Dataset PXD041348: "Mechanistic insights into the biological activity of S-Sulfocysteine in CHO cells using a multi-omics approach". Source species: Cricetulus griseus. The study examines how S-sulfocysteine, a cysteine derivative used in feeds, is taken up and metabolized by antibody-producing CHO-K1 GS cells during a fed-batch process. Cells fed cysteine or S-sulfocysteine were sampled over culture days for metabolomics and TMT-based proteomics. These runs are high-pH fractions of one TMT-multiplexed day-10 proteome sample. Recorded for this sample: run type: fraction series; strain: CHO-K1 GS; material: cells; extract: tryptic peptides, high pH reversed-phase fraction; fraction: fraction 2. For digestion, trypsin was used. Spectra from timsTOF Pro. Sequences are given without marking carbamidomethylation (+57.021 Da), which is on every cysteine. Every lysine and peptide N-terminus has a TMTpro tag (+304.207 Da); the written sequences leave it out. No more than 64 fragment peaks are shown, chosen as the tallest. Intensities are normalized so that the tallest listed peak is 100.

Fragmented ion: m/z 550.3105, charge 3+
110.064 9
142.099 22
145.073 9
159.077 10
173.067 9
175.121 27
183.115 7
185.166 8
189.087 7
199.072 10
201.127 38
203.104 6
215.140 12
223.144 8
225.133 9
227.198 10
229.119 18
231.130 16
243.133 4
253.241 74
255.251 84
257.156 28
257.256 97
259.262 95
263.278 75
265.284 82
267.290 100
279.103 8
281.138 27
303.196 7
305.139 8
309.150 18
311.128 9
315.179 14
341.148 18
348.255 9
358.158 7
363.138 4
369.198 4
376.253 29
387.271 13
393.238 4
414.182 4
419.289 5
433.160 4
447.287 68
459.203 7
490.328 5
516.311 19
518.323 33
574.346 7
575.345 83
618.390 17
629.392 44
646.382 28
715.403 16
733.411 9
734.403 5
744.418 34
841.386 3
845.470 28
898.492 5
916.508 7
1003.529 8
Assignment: AAAGASATDLELVR (confident)
Formula: C64[13C]7H122N18[15N]2O24; Intensity explained: 35%; Precursor neutral mass: 1647.910 Da
Peak annotations: y1+ = 175.121 | y3+ = 387.271 | y4+ = 516.311 | y5+ = 629.392 | y6+ = 744.418 | y7+ = 845.470 | y8+ = 916.508 | y9+ = 1003.529 | b1+ = 376.253 | b2+ = 447.287 | b3+ = 518.323 | b4+ = 575.345 | b5+ = 646.382 | b6+ = 733.411 | y2-NH3+ = 257.156 | y8-H2O+ = 898.492 | b6-H2O+ = 715.403 | a1+ = 348.255 | a2+ = 419.289 | a3+ = 490.328 | a5+ = 618.390 | internal DLE = 358.158